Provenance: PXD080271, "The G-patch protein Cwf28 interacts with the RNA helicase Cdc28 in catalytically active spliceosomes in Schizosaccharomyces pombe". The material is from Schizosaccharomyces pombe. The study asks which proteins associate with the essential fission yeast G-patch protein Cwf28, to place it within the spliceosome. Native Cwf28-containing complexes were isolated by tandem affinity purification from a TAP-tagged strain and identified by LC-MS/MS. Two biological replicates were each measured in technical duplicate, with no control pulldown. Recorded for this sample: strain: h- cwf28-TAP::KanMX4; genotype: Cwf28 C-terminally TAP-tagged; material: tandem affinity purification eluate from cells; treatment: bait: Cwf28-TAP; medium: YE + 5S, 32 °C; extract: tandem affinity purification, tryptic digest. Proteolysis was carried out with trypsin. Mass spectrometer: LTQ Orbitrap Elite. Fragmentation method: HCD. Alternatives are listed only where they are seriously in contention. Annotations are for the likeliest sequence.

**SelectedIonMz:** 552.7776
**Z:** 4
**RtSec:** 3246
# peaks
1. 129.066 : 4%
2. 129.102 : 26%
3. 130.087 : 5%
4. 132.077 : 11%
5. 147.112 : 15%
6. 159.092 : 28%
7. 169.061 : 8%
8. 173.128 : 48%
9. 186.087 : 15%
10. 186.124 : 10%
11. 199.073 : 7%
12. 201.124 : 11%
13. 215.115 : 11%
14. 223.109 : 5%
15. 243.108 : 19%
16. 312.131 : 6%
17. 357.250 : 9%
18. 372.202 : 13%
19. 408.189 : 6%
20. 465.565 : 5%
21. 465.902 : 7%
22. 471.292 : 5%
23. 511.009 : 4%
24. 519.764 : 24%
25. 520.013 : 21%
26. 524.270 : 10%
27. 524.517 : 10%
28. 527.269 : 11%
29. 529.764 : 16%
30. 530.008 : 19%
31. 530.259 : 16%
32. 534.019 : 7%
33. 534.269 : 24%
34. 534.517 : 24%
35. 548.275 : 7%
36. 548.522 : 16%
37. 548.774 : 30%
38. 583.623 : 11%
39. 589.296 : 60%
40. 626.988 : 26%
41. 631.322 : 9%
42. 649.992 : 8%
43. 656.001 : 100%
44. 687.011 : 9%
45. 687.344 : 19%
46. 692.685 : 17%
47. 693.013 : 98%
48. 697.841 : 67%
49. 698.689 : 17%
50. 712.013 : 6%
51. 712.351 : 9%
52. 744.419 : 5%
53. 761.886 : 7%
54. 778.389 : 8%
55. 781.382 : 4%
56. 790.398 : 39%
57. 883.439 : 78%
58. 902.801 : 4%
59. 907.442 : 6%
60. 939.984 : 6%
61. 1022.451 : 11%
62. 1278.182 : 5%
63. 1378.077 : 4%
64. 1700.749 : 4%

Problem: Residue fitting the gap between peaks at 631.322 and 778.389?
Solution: Gap of 147.067 observed, consistent with residue mass 147.068 for phenylalanine (F).

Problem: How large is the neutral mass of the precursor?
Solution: Taking the proton mass 1.00728 off the m/z and then multiplying by 4 gives 2207.081 Da.

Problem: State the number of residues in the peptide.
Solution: Residue count: 19.

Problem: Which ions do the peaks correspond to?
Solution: 147.112 (y1); 357.250 (y3); 471.292 (y4); 631.322 (y5); 778.389 (y6); 907.442 (y7); 1022.451 (y8); 697.841 (y11^2); 465.565 (y11^3); 761.886 (y12^2); 790.398 (y13^2); 527.269 (y13^3); 883.439 (y14^2); 589.296 (y14^3); 939.984 (y15^2); 626.988 (y15^3); 656.001 (y16^3); 698.689 (y17^3); 524.270 (y17^4); 243.108 (b3); 129.102 (y1-H2O); 130.087 (y1-NH3); 312.131 (b4-H2O); 215.115 (a3); 548.275 (parent-H2O^4); 548.522 (parent-NH3^4); 173.128 (int. SI-CO); 186.087 (int. GQ); 186.124 (int. GK); 201.124 (int. SI); 372.202 (int. WGK); 159.092 (imm. W); 465.902 (y11^3 13C); 524.517 (y17^4 13C); 548.774 (parent-NH3^4 13C)

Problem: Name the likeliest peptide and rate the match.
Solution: GGQSIWGKPFKDEFC(cam)NPLK, probability 0.99